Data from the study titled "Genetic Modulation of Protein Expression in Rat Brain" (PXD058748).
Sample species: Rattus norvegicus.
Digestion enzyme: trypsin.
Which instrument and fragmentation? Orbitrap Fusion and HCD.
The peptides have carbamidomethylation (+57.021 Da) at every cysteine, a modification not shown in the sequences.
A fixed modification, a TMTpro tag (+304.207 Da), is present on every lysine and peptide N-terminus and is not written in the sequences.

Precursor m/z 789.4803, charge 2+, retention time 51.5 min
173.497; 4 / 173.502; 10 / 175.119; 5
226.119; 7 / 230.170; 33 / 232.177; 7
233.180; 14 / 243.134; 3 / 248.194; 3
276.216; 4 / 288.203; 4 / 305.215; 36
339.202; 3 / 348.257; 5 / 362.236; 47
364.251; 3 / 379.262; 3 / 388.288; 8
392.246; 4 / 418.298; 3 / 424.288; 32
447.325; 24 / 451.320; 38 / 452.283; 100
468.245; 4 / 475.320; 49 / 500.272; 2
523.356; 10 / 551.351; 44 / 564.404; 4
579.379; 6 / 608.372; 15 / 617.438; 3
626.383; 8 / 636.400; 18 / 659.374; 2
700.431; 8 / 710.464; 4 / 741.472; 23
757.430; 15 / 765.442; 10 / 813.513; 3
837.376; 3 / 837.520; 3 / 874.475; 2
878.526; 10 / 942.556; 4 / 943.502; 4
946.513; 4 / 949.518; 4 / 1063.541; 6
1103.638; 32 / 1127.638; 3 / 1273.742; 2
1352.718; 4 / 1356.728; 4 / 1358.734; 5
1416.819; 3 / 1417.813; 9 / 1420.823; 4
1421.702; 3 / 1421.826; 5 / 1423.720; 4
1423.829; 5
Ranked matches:
1) GIPQLEGQK 0.99
Chemical formula: C58[13C]14H122N14[15N]4O20 | Calculated monoisotopic mass: 1576.9434 Da | Precursor error: +1.7 ppm | Explained intensity: 39% | Backbone bonds with an ion: 7 of 8 | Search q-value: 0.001 | Measured neutral mass: 1576.946 Da | Stretches of unproven order: P3-Q4
Matched peaks:
451.320 → y1+
579.379 → y2+
636.400 → y3+
765.442 → y4+
878.526 → y5+
1103.638 → y7+
362.236 → b1+
475.320 → b2+
700.431 → b4+
813.513 → b5+
942.556 → b6+
1127.638 → b8+
447.325 → a2+
339.202 → internal IPQ
468.245 → internal PQLE
305.215 → whole tag